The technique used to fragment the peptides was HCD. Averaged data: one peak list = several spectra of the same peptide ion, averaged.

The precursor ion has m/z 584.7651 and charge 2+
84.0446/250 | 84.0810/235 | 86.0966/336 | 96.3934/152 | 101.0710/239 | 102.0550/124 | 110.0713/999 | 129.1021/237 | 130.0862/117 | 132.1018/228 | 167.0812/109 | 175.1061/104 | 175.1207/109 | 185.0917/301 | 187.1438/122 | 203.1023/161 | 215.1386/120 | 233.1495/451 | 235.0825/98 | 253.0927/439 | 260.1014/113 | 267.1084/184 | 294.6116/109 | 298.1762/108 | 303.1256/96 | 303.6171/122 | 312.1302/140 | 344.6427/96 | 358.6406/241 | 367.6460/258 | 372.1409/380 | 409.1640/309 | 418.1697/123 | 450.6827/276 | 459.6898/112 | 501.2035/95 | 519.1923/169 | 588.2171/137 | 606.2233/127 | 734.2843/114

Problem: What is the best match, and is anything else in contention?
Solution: HDHESQTTTL [0.99]

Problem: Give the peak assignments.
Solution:
84.0446  imm(E-H2O)
86.0966  imm(L/I)
101.0710  imm(Q)
102.0550  imm(E)
110.0713  imm(H)
132.1018  y1
175.1061  internal-TT-CO
185.0917  internal-TT-H2O
203.1023  internal-TT
215.1386  y2-H2O
233.1495  y2
235.0825  b2-H2O
253.0927  b2
267.1084  internal-HE
294.6116  b5-H2O++
303.6171  b5++
358.6406  b6-H2O++
367.6460  b6++
372.1409  b3-H2O
409.1640  b7-H2O++
418.1697  b7++
459.6898  b8-H2O++
519.1923  b4
588.2171  b5-H2O
606.2233  b5
734.2843  b6

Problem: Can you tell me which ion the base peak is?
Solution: At m/z 110.0713: imm(H), corresponding to the immonium ion of histidine.